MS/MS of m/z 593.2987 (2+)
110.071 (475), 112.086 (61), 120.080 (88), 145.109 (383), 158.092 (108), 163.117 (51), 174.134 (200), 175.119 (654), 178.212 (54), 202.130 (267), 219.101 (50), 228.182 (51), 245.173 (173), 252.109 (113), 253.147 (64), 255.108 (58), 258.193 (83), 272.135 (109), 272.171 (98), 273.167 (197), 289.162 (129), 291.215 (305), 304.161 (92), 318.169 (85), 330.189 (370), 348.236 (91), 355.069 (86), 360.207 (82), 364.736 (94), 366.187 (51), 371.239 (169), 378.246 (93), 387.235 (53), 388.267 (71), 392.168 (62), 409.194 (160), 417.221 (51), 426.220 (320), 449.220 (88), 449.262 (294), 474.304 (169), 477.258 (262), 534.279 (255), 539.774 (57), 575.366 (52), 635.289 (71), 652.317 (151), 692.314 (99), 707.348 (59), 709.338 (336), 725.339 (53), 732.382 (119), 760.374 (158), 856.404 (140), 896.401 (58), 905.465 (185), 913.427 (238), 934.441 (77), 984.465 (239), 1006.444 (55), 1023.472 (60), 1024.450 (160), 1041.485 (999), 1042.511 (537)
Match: [+144.1021]-GAGFGPEHNR [99%]
Mods: an iTRAQ 4-plex tag on the N-terminus
Molecular formula: C48[13C]3H76N17[15N]O15
Theoretical neutral mass: 1184.5809 Da
Share of listed intensity explained: 59%
Cleavages seen: 8 of 9
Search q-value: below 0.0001
From protein: OCIA domain-containing protein 2 (Ociad2, Q9D8W7)
Protein's organism: Mus musculus
What each peak is: 175.119 = y1; 110.071 = H immonium; 145.109 = tag ion; 330.189 = b3; 709.338 = y6; 426.220 = y3; 449.262 = a4; 202.130 = b1; 477.258 = b4; 534.279 = b5; 984.465 = y9; 913.427 = y8; 174.134 = a1; 273.167 = b2; 245.173 = a2; 409.194 = y3-NH3; 760.374 = b7; 652.317 = y5; 856.404 = y7; 289.162 = y2; 732.382 = a7; 252.109 = int HN; 272.135 = y2-NH3; 158.092 = y1-NH3; 692.314 = y6-NH3; 120.080 = F immonium; 449.220 = b8^2+; 635.289 = y5-NH3; 112.086 = R-NH3 immonium; 896.401 = y8-NH3

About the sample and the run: Sample source (organism): Mus musculus. Recorded for this sample: material: sperm; itraq mix: Cmtm4 knockout and wild type. Protease for the digest: trypsin. The experiment used Q Exactive as its mass spectrometer.